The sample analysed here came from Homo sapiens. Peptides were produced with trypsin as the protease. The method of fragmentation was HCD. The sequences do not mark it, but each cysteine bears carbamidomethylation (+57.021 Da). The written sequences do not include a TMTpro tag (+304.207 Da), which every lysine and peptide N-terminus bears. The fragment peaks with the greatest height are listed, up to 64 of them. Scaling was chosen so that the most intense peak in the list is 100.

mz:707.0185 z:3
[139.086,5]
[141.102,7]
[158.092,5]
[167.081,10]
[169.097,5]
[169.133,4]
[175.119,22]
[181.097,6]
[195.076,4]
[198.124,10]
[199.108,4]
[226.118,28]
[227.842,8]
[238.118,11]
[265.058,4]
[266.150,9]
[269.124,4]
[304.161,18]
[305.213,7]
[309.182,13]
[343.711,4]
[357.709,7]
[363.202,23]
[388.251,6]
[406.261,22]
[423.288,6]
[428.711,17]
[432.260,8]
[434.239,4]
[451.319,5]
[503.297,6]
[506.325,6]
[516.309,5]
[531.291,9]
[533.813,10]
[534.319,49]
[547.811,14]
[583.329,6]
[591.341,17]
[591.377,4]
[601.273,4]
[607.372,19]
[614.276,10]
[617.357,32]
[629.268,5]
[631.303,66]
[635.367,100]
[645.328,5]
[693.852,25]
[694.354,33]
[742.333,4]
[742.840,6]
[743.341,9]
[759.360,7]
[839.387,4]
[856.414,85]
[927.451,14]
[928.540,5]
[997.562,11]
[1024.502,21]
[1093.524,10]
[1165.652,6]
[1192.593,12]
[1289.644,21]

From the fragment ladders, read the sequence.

Given a precursor m/z of 707.0185 and a charge of 3+, the neutral mass equals 2118.034 Da.

In the y series, reading runs from the C-terminus and begins at water plus a proton (19.018):
y1 175.119: +156.101 = R
y2 304.161: +129.042 = E
y? 631.303: +327.142 = an unassigned stretch
y? 759.360: +128.057 = Q
y? 856.414: +97.054 = P
y? 927.451: +71.037 = A
y? 1024.502: +97.051 = P
From the final y ion to the whole peptide (MH+): 1094.54 = an unassigned stretch

The b ions, taken from the N-terminus, build up from a proton (1.007):
b1 406.261: +405.254 = T with the terminal +304.21
b2 534.319: +128.058 = Q
b3 635.367: +101.048 = T
b? 928.540: +293.173 = possibly H + R
b? 1192.593: +264.053 = an unassigned stretch

Given the precursor mass, the b ion at 928.540 and the y ion at 1024.502 break bonds that are 167.01 apart: S(+79.97)

Reading, N- to C-terminus: TQT[293.173]S(+79.97)PAPQ[327.142]ER (unresolved stretches are given as masses).

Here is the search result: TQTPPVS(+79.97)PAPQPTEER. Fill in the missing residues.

PPV weighs 293.174, for the gap of 293.173.
PTE weighs 327.143, for the gap of 327.142.
Its calculated mass is 2118.032 Da, and the precursor gives 2118.034.

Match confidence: 99%
Assignments:
- 141.102: int(PA-CO)
- 158.092: y1-NH3
- 169.097: int(PA)
- 175.119: y1
- 181.097: int(TP-H2O)
- 198.124: int(PQ-CO)
- 199.108: int(TP)
- 226.118: int(PQ)
- 265.058: int(S(+79.97)P)
- 266.150: int(PAP)
- 304.161: y2
- 305.213: whole tag
- 406.261: b1
- 428.711: y7++
- 506.325: a2
- 516.309: b2-H2O
- 534.319: b2
- 607.372: a3
- 614.276: y5-NH3
- 617.357: b3-H2O
- 629.268: int(PPVS(+79.97)PA)
- 631.303: y5
- 635.367: b3
- 645.328: y12-H3PO4++
- 693.852: y13-H3PO4++
- 694.354: y13-H3PO4++ iso1
- 742.333: y6-NH3
- 742.840: y13++
- 743.341: y13++ iso1
- 759.360: y6
- 839.387: y7-NH3
- 856.414: y7
- 927.451: y8
- 928.540: b6
- 997.562: b7-H3PO4
- 1024.502: y9
- 1093.524: y10-H3PO4
- 1165.652: b9-H3PO4
- 1192.593: b8
- 1289.644: y12-H3PO4